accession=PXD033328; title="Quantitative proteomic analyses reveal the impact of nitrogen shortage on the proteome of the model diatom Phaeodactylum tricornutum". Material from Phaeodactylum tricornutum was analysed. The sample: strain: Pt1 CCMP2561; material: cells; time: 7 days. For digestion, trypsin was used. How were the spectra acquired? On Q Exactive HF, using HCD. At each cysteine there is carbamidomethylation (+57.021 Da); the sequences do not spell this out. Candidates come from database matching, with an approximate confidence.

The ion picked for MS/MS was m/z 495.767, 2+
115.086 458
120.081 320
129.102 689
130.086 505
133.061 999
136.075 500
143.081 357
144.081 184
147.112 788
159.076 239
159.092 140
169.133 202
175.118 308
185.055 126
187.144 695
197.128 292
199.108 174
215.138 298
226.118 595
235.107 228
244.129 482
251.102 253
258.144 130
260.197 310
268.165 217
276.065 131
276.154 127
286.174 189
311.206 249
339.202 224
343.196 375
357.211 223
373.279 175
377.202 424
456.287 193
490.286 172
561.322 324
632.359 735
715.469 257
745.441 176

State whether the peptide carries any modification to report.
Nope.

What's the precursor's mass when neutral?
Computed: 989.519 Da. Method: (m/z − 1.00728) × 2.

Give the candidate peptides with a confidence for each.
DCGSVVILK - 0.99

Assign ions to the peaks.
y1-H2O (129.102), y1-NH3 (130.086), y1 (147.112), y2 (260.197), b2 (276.065), y3 (373.279), y7 (715.469)

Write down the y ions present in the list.
y1, y2, y3 and y7.